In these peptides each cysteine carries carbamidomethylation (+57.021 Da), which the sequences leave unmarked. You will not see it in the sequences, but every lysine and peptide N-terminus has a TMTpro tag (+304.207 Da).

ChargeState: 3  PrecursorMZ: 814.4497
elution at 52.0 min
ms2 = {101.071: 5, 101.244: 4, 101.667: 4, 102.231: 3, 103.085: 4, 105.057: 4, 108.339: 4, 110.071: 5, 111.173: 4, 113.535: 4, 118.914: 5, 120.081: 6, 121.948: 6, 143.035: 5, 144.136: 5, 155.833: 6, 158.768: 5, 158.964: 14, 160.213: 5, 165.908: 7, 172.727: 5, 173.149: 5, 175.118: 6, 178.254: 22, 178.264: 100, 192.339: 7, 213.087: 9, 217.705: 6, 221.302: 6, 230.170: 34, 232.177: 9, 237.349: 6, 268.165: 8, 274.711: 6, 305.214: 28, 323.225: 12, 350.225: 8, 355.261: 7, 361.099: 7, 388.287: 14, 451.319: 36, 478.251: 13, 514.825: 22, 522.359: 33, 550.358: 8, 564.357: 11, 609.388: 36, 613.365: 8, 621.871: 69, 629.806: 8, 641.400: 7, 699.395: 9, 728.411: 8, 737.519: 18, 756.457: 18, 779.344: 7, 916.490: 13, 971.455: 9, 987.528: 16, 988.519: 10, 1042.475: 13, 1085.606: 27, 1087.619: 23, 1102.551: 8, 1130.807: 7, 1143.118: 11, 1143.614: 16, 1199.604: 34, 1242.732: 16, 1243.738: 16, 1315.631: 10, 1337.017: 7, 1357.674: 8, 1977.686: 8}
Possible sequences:
  KYQVDPDACFSAK (confidence 0.99)
PTMs: only the fixed ones
Theoretical neutral mass: 2440.3242 Da
Precursor error: +1.2 ppm
Intensity explained: 40%
Protein: Non-selective voltage-gated ion channel VDAC1 (Vdac1, Q60932)
Location: 237-249
Taxon: Mus musculus
Observed mass: 2440.327 Da
Cleavage: one end was not made by the enzyme
Order not fixed by the main ion series: Y2-Q3
Matched peaks:
mz,ion
621.871,b_5++
451.319,y_1
609.388,y_3
1199.604,y_8
522.359,y_2
305.214,cleaved tag
514.825,b_3++
756.457,y_4
737.519,b_1
1243.738,b_5 M+1
987.528,y_6
1242.732,b_5
916.490,y_5
564.357,b_4++
1102.551,y_7
613.365,b_5-NH3++
120.081,imm. F
101.071,imm. Q

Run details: The material is from Mus musculus. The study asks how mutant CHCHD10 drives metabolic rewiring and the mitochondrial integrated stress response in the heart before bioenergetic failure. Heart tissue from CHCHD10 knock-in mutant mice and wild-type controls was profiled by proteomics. Sample conditions: material: heart. Peptides were produced with trypsin as the protease. Instrument and fragmentation method: Orbitrap Fusion Lumos, HCD.